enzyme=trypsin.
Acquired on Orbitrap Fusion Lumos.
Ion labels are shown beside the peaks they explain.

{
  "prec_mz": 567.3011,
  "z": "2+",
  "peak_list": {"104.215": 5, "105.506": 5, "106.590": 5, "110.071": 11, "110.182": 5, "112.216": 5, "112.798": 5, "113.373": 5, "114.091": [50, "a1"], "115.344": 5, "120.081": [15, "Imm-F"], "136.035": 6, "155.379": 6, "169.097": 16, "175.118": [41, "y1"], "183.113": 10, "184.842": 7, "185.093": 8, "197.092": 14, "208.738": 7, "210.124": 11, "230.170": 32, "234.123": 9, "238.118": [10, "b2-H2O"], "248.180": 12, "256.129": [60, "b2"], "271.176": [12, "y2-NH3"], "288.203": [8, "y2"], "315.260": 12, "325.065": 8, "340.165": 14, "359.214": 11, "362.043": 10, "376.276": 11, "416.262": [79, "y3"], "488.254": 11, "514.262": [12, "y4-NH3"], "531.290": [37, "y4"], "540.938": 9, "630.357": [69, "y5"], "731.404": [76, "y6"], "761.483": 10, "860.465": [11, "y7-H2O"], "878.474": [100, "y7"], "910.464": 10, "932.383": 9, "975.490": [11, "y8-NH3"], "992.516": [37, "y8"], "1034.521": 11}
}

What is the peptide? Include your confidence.
(ac)-VNFTVDQIR 99%